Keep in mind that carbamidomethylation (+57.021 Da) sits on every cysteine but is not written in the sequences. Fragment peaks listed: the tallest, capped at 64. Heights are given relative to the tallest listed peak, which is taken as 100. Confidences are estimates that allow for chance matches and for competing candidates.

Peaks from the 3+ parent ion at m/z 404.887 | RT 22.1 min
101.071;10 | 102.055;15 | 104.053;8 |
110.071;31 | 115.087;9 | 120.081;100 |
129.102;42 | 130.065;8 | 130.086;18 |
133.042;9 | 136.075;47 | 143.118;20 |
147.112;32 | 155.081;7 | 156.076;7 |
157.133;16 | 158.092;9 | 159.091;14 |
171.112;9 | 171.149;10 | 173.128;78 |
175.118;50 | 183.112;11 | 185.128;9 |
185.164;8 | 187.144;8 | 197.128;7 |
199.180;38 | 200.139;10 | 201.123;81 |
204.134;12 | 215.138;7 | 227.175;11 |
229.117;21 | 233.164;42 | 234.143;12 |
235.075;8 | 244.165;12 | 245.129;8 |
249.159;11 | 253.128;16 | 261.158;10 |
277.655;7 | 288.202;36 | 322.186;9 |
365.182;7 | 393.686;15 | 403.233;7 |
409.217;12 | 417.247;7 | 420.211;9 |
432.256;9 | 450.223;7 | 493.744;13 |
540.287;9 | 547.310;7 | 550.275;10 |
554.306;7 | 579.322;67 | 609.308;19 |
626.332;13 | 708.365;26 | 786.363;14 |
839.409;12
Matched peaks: y_1 at 175.118, y_2 at 288.202, y_3 at 403.233, y_4 at 540.287, y_7 at 839.409, y_7(2+) at 420.211, b_2 at 261.158, y_1-NH3 at 158.092, a_2 at 233.164, H immonium at 110.071, F immonium at 120.081
Candidate: LFINNAHDIR
Certainty: fairly confident, 90%
Formula: C54H85N17O15 | Calculated mass: 1211.6411 Da | Share of listed intensity explained: 26% | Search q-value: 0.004 | Protein match: Ribose-phosphate pyrophosphokinase 4 (PRS4, Q680A5) | Residues: 67-76 | Observed mass: 1211.639 Da | Order taken from the database: L1-F2, N4-A6

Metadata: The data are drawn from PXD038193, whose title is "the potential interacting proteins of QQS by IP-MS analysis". Source organism: Arabidopsis thaliana. Protease used: trypsin. Run on LTQ, fragmented with HCD.